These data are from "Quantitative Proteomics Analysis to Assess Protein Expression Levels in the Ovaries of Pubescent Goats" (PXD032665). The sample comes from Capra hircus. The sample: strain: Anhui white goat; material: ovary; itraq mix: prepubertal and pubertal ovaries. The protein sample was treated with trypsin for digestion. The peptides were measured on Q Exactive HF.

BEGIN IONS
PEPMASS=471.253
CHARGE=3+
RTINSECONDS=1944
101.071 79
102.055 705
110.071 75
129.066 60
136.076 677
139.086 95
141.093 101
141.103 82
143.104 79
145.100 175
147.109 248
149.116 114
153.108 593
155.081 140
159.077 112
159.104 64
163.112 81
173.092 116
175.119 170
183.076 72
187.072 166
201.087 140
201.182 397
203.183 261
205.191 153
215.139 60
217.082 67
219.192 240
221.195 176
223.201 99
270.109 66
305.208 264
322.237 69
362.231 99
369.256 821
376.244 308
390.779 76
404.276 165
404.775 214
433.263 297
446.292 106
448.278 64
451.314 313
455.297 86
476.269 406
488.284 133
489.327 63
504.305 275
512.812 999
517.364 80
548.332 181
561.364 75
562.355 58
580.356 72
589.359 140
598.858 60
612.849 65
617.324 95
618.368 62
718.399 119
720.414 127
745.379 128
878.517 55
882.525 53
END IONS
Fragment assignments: 102.06 -> imm. E, 136.08 -> imm. Y, 175.12 -> y1, 305.21 -> cleaved tag, 376.24 -> b1, 433.26 -> b2, 488.28 -> y4, 504.31 -> b3, 617.32 -> y5, 745.38 -> y7
Proposed peptide: [+304.2054]-AGAYGAEALER (prob. 85%); else other (prob. 15%)
Formula: C54[13C]7H98N17[15N]O20
Monoisotopic mass: 1410.7410 Da
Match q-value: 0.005
Neutral mass: 1410.737 Da
Termini: one end was not made by the enzyme